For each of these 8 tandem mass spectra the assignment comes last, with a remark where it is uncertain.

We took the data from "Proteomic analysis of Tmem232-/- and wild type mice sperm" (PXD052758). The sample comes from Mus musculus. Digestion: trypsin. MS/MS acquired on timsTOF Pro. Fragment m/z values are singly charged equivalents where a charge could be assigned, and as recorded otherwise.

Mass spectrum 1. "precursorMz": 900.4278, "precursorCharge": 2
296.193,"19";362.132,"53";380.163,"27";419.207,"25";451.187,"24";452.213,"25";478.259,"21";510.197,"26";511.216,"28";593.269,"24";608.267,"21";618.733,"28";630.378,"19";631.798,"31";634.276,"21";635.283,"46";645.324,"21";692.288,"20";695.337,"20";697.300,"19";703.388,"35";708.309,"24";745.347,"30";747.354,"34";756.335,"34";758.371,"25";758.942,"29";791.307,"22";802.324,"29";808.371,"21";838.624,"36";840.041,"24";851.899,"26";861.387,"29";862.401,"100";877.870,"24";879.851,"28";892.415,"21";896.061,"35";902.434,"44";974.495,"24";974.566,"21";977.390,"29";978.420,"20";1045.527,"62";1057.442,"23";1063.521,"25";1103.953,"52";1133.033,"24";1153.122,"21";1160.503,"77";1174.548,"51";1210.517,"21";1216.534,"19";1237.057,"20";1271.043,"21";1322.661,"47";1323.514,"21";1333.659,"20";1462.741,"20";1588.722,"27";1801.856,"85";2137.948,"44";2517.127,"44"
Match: YSEVFEAINITN(deam)NER 50%; else YSEVFEAINITNN(deam)ER 35%; else none of these 15%
The fragments leave the site open.
Fragment annotation (first sequence):
362.132 b3-H2O
608.267 b5-H2O
634.276 y5
747.354 y6
861.387 y7
974.495 y8
1045.527 y9
1174.548 y10

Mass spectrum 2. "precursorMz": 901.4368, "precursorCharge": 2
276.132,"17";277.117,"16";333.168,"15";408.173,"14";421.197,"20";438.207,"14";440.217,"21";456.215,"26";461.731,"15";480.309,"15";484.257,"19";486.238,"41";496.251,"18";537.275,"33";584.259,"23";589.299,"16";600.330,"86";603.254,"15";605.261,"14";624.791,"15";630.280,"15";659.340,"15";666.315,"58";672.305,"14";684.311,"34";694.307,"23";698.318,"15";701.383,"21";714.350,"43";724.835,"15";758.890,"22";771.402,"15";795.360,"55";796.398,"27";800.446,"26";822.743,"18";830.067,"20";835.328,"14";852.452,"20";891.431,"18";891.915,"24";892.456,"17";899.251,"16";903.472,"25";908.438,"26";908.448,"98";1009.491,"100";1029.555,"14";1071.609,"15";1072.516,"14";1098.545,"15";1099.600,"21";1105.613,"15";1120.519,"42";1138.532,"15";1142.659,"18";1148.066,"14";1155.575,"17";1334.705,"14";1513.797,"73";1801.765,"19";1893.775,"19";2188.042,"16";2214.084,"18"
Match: HTQAVEELTEQLEQF 98%
Fragment annotation:
276.132 y2-H2O
277.117 y2-NH3
438.207 b4
537.275 b5
624.791 b11-H2O 2+
666.315 b6
795.360 b7
908.448 b8
1009.491 b9
1120.519 b10-H2O
1138.532 b10

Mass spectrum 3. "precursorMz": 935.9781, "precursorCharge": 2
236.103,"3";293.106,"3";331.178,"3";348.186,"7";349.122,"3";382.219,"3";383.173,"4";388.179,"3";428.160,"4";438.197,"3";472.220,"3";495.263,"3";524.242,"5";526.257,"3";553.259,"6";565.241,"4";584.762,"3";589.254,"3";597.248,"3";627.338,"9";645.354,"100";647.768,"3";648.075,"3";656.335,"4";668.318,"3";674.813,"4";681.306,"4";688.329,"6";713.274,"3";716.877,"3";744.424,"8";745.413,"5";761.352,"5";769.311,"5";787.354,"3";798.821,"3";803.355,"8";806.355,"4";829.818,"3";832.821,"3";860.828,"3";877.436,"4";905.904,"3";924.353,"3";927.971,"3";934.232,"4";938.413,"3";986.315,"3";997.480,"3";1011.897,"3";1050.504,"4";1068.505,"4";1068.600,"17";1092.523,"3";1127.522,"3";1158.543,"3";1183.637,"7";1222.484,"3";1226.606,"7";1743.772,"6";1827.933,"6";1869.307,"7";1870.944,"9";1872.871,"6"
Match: AASGTK(carb)EDPNLVPSISNK 40%; else none of these 60%
Fragment annotation:
348.186 y3
388.179 b5
627.338 y6-H2O
645.354 y6
688.329 b7
744.424 y7
803.355 b8
1068.600 y10
1127.522 b11
1183.637 y11
1226.606 b12
1870.944 precursor

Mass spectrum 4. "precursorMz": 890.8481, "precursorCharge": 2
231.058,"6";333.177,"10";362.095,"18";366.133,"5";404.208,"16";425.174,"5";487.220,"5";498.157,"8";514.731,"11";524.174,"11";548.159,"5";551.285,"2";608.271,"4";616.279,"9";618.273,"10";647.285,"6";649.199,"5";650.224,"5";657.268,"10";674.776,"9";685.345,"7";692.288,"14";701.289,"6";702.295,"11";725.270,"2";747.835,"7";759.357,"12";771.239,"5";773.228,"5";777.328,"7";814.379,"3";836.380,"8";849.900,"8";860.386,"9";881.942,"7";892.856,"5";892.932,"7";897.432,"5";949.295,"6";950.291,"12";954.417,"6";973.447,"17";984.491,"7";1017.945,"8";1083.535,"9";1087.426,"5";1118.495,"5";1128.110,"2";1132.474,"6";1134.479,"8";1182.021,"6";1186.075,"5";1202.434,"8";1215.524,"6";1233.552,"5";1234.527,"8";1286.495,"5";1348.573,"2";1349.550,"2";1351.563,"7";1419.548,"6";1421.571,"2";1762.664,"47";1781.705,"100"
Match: DDMADTC(cam)GTIC(cam)HAADK 99%
Fragment annotation:
231.058 b2
333.177 y3
362.095 b3
404.208 y4
548.159 b5
649.199 b6
674.776 y12 2+
701.289 y13-H2O 2+
814.379 y7
949.295 b9-H2O
1132.474 y10

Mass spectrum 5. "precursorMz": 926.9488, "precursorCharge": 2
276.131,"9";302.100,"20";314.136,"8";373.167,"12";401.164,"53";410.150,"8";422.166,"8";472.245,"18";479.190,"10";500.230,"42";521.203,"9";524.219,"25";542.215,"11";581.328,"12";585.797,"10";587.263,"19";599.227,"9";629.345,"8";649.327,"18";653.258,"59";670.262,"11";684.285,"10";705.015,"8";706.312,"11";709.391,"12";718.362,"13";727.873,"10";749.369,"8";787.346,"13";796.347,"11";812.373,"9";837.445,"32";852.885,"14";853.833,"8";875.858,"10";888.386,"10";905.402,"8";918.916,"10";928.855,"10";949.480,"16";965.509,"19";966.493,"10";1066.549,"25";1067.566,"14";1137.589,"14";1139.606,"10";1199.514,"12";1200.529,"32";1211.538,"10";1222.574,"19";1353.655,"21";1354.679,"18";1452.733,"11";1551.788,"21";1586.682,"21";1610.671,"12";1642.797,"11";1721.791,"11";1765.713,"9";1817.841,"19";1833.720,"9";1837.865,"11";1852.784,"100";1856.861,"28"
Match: no reliable match

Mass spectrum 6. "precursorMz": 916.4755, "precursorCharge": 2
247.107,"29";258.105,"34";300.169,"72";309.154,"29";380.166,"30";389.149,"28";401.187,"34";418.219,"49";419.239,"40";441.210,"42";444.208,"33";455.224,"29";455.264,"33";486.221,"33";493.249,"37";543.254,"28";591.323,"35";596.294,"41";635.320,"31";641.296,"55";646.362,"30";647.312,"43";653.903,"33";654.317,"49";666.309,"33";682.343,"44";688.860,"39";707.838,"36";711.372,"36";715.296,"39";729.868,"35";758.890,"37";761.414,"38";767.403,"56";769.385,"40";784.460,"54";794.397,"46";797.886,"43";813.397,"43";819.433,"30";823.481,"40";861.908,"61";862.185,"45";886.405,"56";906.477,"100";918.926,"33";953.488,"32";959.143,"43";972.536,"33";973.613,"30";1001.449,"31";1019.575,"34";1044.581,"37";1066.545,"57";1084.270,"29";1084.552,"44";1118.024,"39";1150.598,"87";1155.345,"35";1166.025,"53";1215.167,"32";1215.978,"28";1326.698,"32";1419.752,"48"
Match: NIANPTAMLLSATN(deam)MLR 60%; else none of these 40%
Fragment annotation:
401.187 internal PTAM
419.239 y3
493.249 b5-NH3
635.320 y5
682.343 b7
758.890 y14-NH3 2+
767.403 y14 2+
794.397 y15-NH3 2+
813.397 b8
906.477 y8
1019.575 y9
1150.598 y10
1419.752 y13

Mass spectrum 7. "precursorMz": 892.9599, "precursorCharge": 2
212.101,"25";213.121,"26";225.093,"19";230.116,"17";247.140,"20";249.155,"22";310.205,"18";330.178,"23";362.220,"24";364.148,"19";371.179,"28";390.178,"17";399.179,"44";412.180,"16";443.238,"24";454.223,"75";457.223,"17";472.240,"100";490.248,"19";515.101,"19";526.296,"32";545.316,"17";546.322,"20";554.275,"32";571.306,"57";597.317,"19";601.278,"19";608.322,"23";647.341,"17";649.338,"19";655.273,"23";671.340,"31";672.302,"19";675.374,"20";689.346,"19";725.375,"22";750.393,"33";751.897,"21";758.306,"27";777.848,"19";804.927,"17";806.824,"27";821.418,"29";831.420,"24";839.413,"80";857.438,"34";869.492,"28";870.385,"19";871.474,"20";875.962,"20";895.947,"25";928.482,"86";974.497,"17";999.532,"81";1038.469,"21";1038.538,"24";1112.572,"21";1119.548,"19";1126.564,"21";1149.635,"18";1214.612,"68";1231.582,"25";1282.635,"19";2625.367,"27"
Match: QTLEVSQAPVIFSHSAA 85%; else none of these 15%
Fragment annotation:
212.101 b2-H2O
230.116 b2
454.223 b4-H2O
472.240 b4
554.275 b5-NH3
571.306 b5
601.278 y6-H2O
831.420 y8
839.413 b8-H2O
857.438 b8
928.482 y9
999.532 y10
1149.635 b11-NH3
1214.612 y12

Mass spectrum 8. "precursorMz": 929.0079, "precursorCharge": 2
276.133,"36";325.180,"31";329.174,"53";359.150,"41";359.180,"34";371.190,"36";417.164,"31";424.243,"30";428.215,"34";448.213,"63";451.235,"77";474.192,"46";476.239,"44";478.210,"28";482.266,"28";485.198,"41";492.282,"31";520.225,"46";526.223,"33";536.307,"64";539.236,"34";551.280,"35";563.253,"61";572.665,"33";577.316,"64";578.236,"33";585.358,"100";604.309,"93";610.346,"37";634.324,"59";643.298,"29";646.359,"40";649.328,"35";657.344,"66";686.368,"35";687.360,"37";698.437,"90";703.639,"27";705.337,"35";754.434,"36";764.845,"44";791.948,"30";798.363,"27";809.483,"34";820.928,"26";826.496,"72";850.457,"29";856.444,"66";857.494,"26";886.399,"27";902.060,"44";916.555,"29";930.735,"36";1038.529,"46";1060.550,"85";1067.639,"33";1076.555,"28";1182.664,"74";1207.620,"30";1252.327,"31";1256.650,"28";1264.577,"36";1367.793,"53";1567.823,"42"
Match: FQSQLADLQQLPDILK 90%
Fragment annotation:
276.133 b2
428.215 internal QLAD
474.192 b4-NH3
585.358 y5
604.309 b5
698.437 y6
826.496 y7
1067.639 y9
1182.664 y10